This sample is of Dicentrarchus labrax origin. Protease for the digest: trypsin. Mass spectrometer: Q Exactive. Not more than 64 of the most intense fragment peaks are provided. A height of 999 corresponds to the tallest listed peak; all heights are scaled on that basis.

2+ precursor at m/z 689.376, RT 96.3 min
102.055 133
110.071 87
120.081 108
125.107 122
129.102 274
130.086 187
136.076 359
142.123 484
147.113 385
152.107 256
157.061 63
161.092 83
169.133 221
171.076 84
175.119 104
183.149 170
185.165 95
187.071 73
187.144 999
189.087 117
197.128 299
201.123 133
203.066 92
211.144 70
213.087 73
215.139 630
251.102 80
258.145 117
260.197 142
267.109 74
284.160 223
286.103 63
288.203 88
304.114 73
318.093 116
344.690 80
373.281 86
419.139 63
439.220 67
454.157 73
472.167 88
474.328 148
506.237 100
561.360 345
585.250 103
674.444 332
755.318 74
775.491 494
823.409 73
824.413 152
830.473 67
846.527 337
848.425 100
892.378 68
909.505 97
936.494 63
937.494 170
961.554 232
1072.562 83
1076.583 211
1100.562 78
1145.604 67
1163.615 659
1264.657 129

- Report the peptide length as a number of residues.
  The peptide has 13 residues.

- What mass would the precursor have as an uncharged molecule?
  By the relation M = (m/z − 1.00728) × 2, M is 1376.737 Da.

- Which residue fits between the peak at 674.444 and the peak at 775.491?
  Gap of 101.047 observed, consistent with residue mass 101.048 for threonine (T).

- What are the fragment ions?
  147.113 → y1+ +K
260.197 → y2+ +L
373.281 → y3+ +L
474.328 → y4+ +T
561.360 → y5+ +S
674.444 → y6+ +L
775.491 → y7+ +T
846.527 → y8+ +A
961.554 → y9+ +D
1076.583 → y10+ +D
1163.615 → y11+ +S
1264.657 → y12+ +T
215.139 → b2+ +LT
129.102 → y1-H2O+
130.086 → y1-NH3+
1145.604 → y11-H2O+
197.128 → b2-H2O+
284.160 → b3-H2O+
585.250 → b6-H2O+
187.144 → a2+
161.092 → TS-CO internal
171.076 → TS-H2O internal
187.071 → DA internal
189.087 → TS internal
201.123 → LS internal
203.066 → SD internal
286.103 → TSD-H2O internal
304.114 → TSD internal
318.093 → SDD internal
419.139 → TSDD internal

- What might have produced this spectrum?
  LTSDDATLSTLLK
Probability: 0.99
Not ruled out: -

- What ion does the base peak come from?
  m/z 187.144 is due to a2+, that is, the first 2 residues (LT), charge 1+, minus CO.